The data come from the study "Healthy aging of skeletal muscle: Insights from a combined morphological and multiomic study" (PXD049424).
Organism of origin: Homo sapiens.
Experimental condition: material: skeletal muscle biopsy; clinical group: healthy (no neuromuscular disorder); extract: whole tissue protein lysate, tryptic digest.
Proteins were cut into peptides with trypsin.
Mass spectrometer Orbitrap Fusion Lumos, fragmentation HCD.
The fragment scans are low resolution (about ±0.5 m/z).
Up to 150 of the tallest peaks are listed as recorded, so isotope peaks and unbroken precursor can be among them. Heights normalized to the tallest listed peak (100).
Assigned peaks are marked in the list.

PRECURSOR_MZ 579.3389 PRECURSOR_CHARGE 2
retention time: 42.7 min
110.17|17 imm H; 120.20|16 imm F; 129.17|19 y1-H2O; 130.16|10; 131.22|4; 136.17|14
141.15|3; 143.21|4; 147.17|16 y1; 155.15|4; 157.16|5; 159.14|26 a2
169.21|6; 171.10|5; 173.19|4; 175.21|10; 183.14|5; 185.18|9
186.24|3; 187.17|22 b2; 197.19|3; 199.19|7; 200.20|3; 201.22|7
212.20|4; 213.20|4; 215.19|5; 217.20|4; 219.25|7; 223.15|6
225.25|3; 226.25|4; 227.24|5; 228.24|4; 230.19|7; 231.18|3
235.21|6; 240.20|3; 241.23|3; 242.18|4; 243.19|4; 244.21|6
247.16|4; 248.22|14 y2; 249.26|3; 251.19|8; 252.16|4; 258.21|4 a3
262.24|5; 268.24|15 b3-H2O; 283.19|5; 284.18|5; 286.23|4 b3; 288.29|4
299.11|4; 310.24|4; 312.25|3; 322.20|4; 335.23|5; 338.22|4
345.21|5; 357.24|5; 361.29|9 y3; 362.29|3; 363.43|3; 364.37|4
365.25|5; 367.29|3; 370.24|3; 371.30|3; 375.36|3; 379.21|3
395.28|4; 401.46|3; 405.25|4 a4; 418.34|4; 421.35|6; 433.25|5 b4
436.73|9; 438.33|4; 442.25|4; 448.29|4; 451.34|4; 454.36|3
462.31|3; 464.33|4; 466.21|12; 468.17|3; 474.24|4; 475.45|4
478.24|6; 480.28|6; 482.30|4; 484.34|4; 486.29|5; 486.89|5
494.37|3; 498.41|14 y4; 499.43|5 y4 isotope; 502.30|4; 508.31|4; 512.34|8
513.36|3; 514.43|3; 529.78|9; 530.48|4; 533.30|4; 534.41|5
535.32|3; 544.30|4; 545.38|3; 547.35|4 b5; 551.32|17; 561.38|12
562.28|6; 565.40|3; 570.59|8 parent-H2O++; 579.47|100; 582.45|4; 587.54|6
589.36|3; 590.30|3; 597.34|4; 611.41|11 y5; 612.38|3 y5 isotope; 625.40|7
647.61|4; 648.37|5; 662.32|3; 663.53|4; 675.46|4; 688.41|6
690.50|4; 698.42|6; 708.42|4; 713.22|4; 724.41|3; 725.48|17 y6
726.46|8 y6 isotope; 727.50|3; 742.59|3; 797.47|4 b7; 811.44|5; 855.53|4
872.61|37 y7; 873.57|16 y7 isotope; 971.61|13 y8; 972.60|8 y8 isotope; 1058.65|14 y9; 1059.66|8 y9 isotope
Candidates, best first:
1. VSVFNLHITK | confident, 99%
PTMs: none | Chemical formula: C54H88N14O14 | Calculated mass: 1156.6604 Da | Mass error: +2.4 ppm | Bond coverage: 9 of 9 | Organism: Homo sapiens | Order not fixed by the main ion series: none